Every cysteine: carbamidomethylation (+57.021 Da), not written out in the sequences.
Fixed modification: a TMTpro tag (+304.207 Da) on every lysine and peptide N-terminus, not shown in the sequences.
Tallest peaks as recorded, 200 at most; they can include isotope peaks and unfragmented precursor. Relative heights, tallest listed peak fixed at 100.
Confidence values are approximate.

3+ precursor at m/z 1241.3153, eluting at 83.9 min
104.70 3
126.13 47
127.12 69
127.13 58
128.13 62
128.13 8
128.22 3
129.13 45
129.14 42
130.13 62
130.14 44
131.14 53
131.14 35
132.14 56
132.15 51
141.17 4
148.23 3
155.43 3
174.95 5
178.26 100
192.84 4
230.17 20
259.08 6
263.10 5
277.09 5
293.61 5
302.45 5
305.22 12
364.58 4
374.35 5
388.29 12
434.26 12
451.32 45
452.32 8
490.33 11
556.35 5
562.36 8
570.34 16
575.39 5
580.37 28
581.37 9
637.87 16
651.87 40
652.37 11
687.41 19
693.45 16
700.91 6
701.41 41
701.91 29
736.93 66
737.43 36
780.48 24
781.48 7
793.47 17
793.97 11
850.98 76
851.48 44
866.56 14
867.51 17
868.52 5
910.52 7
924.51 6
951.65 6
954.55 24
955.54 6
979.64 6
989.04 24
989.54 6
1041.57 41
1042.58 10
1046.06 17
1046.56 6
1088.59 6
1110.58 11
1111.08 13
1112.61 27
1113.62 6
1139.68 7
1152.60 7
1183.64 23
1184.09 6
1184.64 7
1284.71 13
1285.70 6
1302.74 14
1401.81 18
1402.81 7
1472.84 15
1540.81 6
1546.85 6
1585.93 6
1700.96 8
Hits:
  EKLCYVALDFENEM(ox)ATAASSSSLEK 99%
Mods: oxidation on M14; Calculated mass: 3720.9048 Da; Share of listed intensity explained: 86%; Precursor neutral mass: 3720.924 Da; Order not shown by the fragments: none
Assignments: [(126.13, "reporter"), (127.12, "reporter"), (127.13, "reporter"), (128.13, "reporter"), (128.13, "reporter"), (129.13, "reporter"), (129.14, "reporter"), (130.13, "reporter"), (130.14, "reporter"), (131.14, "reporter"), (131.14, "reporter"), (132.14, "reporter"), (132.15, "reporter"), (259.08, "int. EM(ox)-H2O"), (263.10, "int. DF"), (277.09, "int. EM(ox)"), (305.22, "tag ion"), (434.26, "b1"), (451.32, "y1"), (452.32, "y1+i"), (490.33, "b3^2"), (562.36, "y2-H2O"), (570.34, "b4^2"), (580.37, "y2"), (581.37, "y2+i"), (651.87, "b5^2"), (652.37, "b5^2+i"), (693.45, "y3"), (701.41, "b6^2"), (701.91, "b6^2+i"), (736.93, "b7^2"), (737.43, "b7^2+i"), (780.48, "y4"), (781.48, "y4+i"), (793.47, "b8^2"), (793.97, "b8^2+i"), (850.98, "b9^2"), (851.48, "b9^2+i"), (866.56, "b2"), (867.51, "y5"), (868.52, "y5+i"), (924.51, "b10^2"), (951.65, "a3"), (954.55, "y6"), (955.54, "y6+i"), (979.64, "b3"), (989.04, "b11^2"), (989.54, "b11^2+i"), (1041.57, "y7"), (1042.58, "y7+i"), (1046.06, "b12^2"), (1046.56, "b12^2+i"), (1110.58, "b13^2"), (1111.08, "b13^2+i"), (1112.61, "y8"), (1113.62, "y8+i"), (1139.68, "b4"), (1183.64, "y9"), (1184.09, "b14^2"), (1184.64, "y9+i"), (1284.71, "y10"), (1285.70, "y10+i"), (1302.74, "b5"), (1401.81, "b6"), (1402.81, "b6+i"), (1472.84, "b7"), (1585.93, "b8"), (1700.96, "b9")]

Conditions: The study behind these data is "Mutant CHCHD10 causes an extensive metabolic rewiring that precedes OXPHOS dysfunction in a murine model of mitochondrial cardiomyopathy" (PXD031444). Derived from Mus musculus. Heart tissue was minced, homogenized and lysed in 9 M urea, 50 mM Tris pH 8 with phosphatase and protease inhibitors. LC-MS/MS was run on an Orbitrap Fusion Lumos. Sample conditions: material: heart. Proteolysis was carried out with trypsin. Precursors were fragmented using HCD; instrument: Orbitrap Fusion Lumos.